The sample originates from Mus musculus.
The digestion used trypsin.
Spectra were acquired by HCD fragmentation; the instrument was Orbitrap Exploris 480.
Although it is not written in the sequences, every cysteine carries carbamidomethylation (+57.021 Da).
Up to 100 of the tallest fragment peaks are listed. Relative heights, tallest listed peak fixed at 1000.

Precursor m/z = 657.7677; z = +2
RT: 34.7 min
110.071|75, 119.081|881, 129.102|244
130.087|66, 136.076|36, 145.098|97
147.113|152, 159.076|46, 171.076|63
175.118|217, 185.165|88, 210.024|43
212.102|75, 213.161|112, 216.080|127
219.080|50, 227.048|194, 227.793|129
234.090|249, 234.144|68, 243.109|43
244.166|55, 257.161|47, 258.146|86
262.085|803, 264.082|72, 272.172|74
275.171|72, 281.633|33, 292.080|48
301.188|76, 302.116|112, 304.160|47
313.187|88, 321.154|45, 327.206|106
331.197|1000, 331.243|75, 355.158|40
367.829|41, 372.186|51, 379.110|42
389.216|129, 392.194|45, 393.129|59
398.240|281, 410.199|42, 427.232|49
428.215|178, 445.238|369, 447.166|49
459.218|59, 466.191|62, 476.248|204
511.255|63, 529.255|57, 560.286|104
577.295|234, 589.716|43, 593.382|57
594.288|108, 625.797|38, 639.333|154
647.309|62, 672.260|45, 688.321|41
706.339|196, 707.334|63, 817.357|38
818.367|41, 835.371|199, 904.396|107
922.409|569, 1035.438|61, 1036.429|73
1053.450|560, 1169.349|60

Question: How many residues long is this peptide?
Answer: It contains 11 residues.

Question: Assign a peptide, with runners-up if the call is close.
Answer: TCMSEETSNQK, 99%

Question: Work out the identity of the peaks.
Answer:
y1-H2O 129.102
y1-NH3 130.087
y1 147.113
a2 234.090
y2-H2O 257.161
y2-NH3 258.146
b2 262.085
y2 275.171
y3-NH3 372.186
internal CMS 379.110
y3 389.216
b3 393.129
y4-NH3 459.218
y4 476.248
y5 577.295
y6-H2O 688.321
y6 706.339
y7-H2O 817.357
y7-NH3 818.367
y7 835.371
y8-H2O 904.396
y8 922.409
y9-H2O 1035.438
y9-NH3 1036.429
y9 1053.450

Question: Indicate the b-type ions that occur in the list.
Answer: b2 and b3.

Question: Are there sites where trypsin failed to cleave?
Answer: It has none.